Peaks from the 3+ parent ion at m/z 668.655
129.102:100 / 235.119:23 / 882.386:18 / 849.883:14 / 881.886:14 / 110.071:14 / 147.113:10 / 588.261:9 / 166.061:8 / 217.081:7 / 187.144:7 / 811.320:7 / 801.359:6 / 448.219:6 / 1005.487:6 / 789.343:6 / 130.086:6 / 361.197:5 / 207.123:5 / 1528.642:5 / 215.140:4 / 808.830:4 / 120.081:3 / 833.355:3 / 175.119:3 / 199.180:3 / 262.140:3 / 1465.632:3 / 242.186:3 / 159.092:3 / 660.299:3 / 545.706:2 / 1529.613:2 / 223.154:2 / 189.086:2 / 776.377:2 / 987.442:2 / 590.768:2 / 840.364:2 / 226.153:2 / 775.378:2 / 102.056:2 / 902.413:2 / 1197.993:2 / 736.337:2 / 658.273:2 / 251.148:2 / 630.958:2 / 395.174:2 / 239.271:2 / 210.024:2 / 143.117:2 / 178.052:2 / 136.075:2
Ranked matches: {"IKPHLM(+15.99)SQELPEDWDK with a sodium ion in place of a proton (+21.982 Da); the site is not settled": 0.90}
Fragment annotation: 102.056 Imm-E, 110.071 Imm-H, 129.102 y1-H2O, 130.086 y1-NH3, 147.113 y1, 159.092 Imm-W, 242.186 b2, 262.140 y2, 395.174 y6²⁺, 448.219 y3, 588.261 y14³⁺, 630.958 y15³⁺, 789.343 y6, 801.359 y13-CH4SO²⁺, 833.355 y13²⁺, 881.886 y14²⁺, 882.386 y14²⁺ isotope, 902.413 y7, 1528.642 y12

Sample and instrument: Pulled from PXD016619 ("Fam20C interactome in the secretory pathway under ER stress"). The sample analysed here came from Homo sapiens. Recorded for this sample: strain: HepG2; material: cells; genotype: FLAG-tagged Fam20C overexpression; extract: anti-FLAG immunoprecipitation, in-gel digest. Enzyme: trypsin. Data were collected with HCD fragmentation on Q Exactive.